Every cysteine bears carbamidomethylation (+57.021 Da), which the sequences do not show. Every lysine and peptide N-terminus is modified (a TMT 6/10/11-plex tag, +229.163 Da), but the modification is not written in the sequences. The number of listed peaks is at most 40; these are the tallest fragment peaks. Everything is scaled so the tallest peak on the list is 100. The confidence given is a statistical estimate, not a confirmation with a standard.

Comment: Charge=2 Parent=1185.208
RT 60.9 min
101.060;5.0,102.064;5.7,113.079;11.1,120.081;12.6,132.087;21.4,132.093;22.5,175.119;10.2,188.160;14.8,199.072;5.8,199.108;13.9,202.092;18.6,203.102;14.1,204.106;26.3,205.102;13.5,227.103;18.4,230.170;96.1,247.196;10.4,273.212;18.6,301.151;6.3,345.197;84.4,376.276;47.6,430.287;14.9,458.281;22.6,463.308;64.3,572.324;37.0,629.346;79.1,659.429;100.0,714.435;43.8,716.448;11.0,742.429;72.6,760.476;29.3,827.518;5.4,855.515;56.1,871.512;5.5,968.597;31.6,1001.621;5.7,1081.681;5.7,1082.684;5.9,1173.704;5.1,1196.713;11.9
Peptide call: DLNGILLLDTALQTPVSK, 0.99
PTMs: only the fixed ones; Calculated monoisotopic mass: 2368.3983 Da; Bonds covered: 14 of 17; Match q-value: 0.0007; Protein match: Dual E2 ubiquitin-conjugating enzyme/E3 ubiquitin-protein ligase BIRC6 (Birc6, O88738); Organism: Mus musculus; Precursor neutral mass: 2368.401 Da; Order taken from the database: T10-A11, L12-Q13, P15-V16
Peak annotations:
- int TP, 199.11
- whole tag, 230.17
- b1, 345.20
- y1, 376.28
- a2, 430.29
- b2, 458.28
- y2, 463.31
- b3, 572.32
- b4, 629.35
- y4, 659.43
- a5, 714.44
- b5, 742.43
- y5, 760.48
- a6, 827.52
- b6, 855.52
- y6-NH3, 871.51
- b7, 968.60
- y7, 1001.62
- b8, 1081.68
- b8 iso1, 1082.68
- y9, 1173.70
- b9, 1196.71

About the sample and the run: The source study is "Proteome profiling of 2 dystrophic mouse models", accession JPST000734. The origin of the sample is Mus musculus. Digestion was done with trypsin. Peptides were fragmented with HCD and the spectra were recorded on Q Exactive.